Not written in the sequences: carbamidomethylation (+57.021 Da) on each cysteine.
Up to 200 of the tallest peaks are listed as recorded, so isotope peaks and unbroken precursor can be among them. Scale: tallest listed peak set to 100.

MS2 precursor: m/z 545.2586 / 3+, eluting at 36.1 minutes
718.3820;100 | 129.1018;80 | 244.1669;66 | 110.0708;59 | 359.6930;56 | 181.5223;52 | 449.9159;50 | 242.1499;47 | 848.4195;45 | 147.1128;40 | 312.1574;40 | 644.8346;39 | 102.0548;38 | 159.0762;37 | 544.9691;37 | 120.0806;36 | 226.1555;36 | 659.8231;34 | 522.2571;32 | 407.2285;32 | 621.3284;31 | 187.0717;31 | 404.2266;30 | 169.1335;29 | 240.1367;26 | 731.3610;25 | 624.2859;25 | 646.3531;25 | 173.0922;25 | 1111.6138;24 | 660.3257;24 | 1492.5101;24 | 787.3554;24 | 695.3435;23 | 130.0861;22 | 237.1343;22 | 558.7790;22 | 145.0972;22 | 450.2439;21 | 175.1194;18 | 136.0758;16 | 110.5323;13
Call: DAEKVEDEPVDYPK [99%]
Mods: none
Mass error: +1.3 ppm
Explained intensity: 50%
Bonds covered: 9 of 13
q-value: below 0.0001
Source protein: AP2 domain transcription factor AP2XII-1 (AP2XII1, S8EQW3)
Protein positions: 1181-1194
Fragment assignments: 102.05: immonium E, 129.10: y1-H2O, 130.09: y1-NH3, 136.08: immonium Y, 147.11: y1, 159.08: a2, 187.07: b2, 226.16: y2-H2O, 244.17: y2, 312.16: int. PVD, 359.69: y6++, 407.23: y3, 522.26: y4, 621.33: y5, 659.82: y11++, 660.33: y11++ iso1, 718.38: y6, 787.36: b7

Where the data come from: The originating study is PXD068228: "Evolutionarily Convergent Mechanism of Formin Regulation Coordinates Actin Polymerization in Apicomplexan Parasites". Sample organism: Toxoplasma gondii ME49. Sample details: strain: ME49; extract: in-gel tryptic digest. Proteins were proteolysed with trypsin. Mass spectrometer: Orbitrap Eclipse.